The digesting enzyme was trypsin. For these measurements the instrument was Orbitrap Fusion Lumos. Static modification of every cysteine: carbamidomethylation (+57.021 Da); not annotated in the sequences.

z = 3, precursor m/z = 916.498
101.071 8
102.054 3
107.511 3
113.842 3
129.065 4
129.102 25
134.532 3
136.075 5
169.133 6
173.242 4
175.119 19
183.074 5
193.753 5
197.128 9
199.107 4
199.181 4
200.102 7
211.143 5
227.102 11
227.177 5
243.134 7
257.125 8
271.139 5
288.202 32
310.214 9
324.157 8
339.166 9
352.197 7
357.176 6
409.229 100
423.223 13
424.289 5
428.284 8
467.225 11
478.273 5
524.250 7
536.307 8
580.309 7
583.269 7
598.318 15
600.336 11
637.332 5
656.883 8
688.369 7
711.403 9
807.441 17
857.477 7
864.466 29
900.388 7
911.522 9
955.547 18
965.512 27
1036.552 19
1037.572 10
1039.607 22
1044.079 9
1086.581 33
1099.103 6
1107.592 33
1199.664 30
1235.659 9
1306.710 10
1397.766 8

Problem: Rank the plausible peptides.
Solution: KLISPESTVMLLEAQAATGGIIDPHR
Posterior probability: 99%
Lower-ranked matches: nothing close

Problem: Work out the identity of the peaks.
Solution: y_3 409.229, b_10 1086.581, y_11 1107.592, b_11 1199.664, y_8 864.466, y_9 965.512, y_1 175.119, y_10 1036.552, b_9 955.547, y_7 807.441, internal PE 227.102, b_11++ 600.336, y_13 1306.710, y_12 1235.659, b_12++ 656.883, immonium Q 101.071, internal AQ 200.102, y_4 524.250, internal LE 243.134, b_3-H2O++ 169.133, y_5 637.332, b_9++ 478.273, internal AQA 271.139, b_4-H2O 424.289, internal PE-CO 199.107, immonium E 102.054

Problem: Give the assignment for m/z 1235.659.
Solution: m/z 1235.659 is identified as y_12, representing the last 12 residues (QAATGGIIDPHR), charge 1+.

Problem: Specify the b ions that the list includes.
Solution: b9, b10, b11 and b12.